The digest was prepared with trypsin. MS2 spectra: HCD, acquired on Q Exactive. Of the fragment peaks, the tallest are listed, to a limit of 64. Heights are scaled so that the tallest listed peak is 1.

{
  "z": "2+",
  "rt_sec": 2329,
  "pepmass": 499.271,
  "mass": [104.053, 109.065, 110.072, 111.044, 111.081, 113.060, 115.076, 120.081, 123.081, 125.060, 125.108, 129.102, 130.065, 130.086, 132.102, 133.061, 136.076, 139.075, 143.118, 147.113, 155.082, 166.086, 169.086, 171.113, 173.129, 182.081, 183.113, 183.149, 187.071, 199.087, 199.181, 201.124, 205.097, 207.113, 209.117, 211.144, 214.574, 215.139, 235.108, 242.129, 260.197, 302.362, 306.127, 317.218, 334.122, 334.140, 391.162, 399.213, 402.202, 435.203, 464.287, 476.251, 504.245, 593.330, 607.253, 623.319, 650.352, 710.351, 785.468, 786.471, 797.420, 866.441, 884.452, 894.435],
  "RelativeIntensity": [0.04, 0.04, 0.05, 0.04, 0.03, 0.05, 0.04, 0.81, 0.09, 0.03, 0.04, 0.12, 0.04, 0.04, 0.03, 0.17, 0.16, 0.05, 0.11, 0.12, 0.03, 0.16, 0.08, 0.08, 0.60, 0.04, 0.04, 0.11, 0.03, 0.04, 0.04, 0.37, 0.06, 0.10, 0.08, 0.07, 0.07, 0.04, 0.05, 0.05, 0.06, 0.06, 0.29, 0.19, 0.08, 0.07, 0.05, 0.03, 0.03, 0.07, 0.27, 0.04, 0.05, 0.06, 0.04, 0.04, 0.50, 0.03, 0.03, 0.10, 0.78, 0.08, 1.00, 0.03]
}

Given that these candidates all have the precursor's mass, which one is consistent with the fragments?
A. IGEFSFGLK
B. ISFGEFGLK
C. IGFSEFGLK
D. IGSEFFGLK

Choose B, ISFGEFGLK.

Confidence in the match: near certain, 99%
Fragment matches: y1 +K 147.113, y2 +L 260.197, y3 +G 317.218, y4 +F 464.287, y5 +E 593.330, y6 +G 650.352, y7 +F 797.420, y7^2+ 399.213, y8 +S 884.452, b2 +IS 201.124, y1-H2O 129.102, y1-NH3 130.086, y8-H2O 866.441, b2-H2O 183.113, a2 173.129, internal-GL-CO 143.118, internal-GL 171.113, internal-GE 187.071, internal-FG 205.097, internal-SF-CO 207.113, internal-SF 235.108, internal-FGE 334.140, internal-GEFG 391.162, F immonium 120.081